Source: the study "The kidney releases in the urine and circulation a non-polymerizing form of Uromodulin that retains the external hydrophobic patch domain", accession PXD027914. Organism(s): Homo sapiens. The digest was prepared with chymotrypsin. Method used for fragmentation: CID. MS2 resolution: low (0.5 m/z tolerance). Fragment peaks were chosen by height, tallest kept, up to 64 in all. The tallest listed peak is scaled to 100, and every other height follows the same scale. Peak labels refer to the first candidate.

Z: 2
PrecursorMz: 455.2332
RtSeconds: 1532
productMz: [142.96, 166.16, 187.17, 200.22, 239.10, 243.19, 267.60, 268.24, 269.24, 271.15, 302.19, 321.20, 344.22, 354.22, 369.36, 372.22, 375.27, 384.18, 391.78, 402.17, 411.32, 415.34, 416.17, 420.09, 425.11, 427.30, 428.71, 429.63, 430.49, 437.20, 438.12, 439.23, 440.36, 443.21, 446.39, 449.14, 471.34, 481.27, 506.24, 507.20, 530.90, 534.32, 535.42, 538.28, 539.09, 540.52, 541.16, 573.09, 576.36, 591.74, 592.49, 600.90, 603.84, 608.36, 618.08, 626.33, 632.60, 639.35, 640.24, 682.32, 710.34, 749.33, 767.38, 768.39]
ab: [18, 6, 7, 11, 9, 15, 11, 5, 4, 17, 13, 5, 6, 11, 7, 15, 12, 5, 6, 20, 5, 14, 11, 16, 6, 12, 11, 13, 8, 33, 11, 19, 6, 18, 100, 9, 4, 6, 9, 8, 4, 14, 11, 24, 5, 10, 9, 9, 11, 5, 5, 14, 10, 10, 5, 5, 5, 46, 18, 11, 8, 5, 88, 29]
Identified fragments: 446.39 (precursor-H2O++) | 767.38 (y7+) | 639.35 (y5+) | 768.39 (y7+ isotope) | 538.28 (y4+) | 439.23 (y3+) | 142.96 (b2+) | 640.24 (y5+ isotope) | 271.15 (b4+) | 243.19 (a4+) | 372.22 (b5+) | 302.19 (y2+) | 200.22 (b3+) | 354.22 (b5-H2O+) | 608.36 (b7+) | 710.34 (y6+) | 187.17 (y1-H2O+) | 440.36 (y3+ isotope) | 384.18 (y7++) | 749.33 (y7-H2O+) | 539.09 (y4+ isotope) | 471.34 (b6+)
Match: AAGATVHPW, probability 99%
Modifications: none | Molecular formula: C42H60N12O11 | Calculated monoisotopic mass: 908.4505 Da | Precursor mass error: +1.5 ppm | Neutral mass: 908.452 Da | Termini: one end was not made by the enzyme | Order not fixed by the main ion series: P8-W9